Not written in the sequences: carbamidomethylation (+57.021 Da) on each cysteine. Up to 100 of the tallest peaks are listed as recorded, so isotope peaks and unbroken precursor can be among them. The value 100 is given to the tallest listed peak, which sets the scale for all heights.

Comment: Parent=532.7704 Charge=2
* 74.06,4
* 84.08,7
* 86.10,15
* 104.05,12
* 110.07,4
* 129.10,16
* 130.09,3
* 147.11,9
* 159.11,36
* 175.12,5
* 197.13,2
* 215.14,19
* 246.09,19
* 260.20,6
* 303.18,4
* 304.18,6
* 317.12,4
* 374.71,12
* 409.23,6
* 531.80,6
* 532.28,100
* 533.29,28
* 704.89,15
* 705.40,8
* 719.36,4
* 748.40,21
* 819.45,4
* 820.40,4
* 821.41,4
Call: MNAPIEPHR - 95%
PTMs: none | Molecular formula: C45H73N15O13S | Calculated monoisotopic mass: 1063.5233 Da | Bond coverage: 4 of 8 | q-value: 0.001 | Protein's organism: Pseudomonas putida
Labelled peaks:
86.10 → immonium L/I
104.05 → immonium M
110.07 → immonium H
175.12 → y1
246.09 → b2
317.12 → b3
374.71 → y6++
409.23 → y3
748.40 → y6
819.45 → y7

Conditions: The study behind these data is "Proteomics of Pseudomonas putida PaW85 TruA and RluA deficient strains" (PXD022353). Sampled organism(s): Pseudomonas putida KT2440. Recorded for this sample: strain: PaW85 (KT2440 isogenic); material: whole cells; genotype: rluA deletion; medium: M9 glucose + casamino acids; time: mid-log phase. Cleavage enzyme: trypsin. Tandem mass spectra were obtained on LTQ Orbitrap XL.